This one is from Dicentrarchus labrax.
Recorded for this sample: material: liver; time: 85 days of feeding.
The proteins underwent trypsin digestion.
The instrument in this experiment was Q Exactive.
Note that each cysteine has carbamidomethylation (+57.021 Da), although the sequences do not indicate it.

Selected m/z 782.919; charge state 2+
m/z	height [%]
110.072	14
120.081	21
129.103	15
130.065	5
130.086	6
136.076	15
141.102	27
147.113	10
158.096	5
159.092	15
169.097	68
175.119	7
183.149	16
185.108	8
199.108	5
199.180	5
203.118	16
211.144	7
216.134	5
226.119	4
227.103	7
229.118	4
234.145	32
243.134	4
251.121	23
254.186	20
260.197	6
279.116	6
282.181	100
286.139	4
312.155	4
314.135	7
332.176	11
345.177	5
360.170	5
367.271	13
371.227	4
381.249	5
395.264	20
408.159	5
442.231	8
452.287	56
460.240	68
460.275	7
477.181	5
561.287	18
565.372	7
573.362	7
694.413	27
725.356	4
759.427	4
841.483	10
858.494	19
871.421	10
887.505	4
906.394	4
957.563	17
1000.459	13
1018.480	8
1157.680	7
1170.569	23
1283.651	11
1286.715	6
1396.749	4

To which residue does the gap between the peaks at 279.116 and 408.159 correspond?
That is a gap of 129.043, so it matches glutamate (E) (residue mass 129.043).

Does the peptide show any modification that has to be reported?
Negative.

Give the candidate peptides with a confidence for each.
#1 FMESLVVADIAELK: 0.99

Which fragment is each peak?
120.081 = Imm-F; 129.103 = y1-18; 130.086 = y1-17; 147.113 = y1; 251.121 = a2; 260.197 = y2; 279.116 = b2; 371.227 = y3-18; 408.159 = b3; 460.275 = y4; 477.181 = b4-18; 573.362 = y5; 759.427 = y7; 858.494 = y8; 957.563 = y9; 1157.680 = y11; 1286.715 = y12

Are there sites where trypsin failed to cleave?
Zero.

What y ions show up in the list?
y1, y2, y4, y5, y7, y8, y9, y11 and y12.